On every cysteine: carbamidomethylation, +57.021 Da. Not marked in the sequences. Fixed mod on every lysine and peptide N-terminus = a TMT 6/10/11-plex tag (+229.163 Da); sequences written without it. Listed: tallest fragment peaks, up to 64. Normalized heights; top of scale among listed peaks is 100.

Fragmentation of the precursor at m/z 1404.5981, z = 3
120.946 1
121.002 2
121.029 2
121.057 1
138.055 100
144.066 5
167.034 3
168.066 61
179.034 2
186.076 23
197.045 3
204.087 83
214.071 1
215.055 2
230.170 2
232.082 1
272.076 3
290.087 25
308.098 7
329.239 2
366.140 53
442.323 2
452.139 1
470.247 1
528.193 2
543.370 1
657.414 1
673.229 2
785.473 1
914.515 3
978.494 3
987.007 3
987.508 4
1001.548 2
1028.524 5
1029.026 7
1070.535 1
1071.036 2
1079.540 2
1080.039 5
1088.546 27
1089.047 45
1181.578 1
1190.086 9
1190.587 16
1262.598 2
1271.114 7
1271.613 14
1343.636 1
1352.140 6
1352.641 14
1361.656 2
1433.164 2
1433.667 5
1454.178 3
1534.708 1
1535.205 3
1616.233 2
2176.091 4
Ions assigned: {"138.055": "HexNAc fragment oxonium", "144.066": "HexNAc fragment oxonium", "168.066": "HexNAc-2H2O oxonium", "186.076": "HexNAc-H2O oxonium", "204.087": "HexNAc oxonium", "230.170": "whole tag", "290.087": "NeuGc-H2O oxonium", "308.098": "NeuGc oxonium", "329.239": "b1", "366.140": "HexHexNAc oxonium", "442.323": "b2", "470.247": "y4", "528.193": "Hex2HexNAc oxonium", "543.370": "b3", "657.414": "b4", "785.473": "b5", "914.515": "b6", "987.007": "Y0(2+)", "987.508": "Y0(2+) 13C", "1001.548": "b7", "1088.546": "Y1(2+)", "1089.047": "Y1(2+) 13C", "1190.086": "Y2(2+)", "1190.587": "Y2(2+) 13C", "1271.114": "Y3(2+)", "1271.613": "Y3(2+) 13C", "1352.140": "Y4(2+)", "1352.641": "Y4(2+) 13C", "1433.164": "Y5(2+)", "1433.667": "Y5(2+) 13C", "2176.091": "Y1"}
Peptide call: VLTNQESPYQN[+2236.7623]HTGR as its M+2 isotope [highly likely]
Molecular formula: C165[13C]4H270N31[15N]O91 | Monoisotopic mass: 4208.7588 Da | Intensity explained: 89% | Bonds covered: 8 of 14 | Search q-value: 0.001 | Observed mass: 4210.772 Da (M+2 peak) | Residues whose order the peaks leave open: P8-N11, H12-R15

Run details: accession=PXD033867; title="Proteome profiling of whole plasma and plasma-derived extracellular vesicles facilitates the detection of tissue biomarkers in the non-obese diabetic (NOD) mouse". The sample was taken from Mus musculus. Recorded for this sample: strain: NOD; fraction: HiRIEF fraction 02. Protease for the digest: trypsin. The mass spectrometer used was Q Exactive HF, with HCD as the fragmentation method.